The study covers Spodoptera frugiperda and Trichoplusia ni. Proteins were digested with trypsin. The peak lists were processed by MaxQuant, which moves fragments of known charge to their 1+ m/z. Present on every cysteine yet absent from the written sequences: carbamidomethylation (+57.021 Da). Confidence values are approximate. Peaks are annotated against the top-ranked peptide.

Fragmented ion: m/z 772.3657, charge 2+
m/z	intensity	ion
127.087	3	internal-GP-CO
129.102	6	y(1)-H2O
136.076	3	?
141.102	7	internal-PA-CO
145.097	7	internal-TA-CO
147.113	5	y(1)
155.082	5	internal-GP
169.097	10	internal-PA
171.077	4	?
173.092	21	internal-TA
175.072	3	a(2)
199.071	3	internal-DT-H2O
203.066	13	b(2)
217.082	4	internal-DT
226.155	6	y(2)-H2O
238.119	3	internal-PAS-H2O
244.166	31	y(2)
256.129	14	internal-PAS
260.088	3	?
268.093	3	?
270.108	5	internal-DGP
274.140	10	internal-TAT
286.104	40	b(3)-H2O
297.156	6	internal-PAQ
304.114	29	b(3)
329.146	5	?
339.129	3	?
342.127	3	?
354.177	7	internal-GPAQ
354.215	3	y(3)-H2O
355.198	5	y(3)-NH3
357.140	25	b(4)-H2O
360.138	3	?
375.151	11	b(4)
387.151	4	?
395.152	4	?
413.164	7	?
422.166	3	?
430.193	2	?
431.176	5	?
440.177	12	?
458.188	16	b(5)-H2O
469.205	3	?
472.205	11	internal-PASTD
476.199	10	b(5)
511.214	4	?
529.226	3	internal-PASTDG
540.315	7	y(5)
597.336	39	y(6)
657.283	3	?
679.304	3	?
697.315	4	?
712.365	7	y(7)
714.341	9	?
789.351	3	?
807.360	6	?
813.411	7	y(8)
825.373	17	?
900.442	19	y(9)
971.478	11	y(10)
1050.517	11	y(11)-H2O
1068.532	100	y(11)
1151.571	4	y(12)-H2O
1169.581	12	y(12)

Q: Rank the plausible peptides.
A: SDTATPASTDGPAQPK
Est. probability: 99%
Other contenders: n/a

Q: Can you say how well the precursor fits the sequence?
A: We calculate m/z 772.3654, so the error is +0.4 ppm.

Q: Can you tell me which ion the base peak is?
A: For m/z 1068.532, the assignment is y(11): the last 11 residues (PASTDGPAQPK), charge 1+.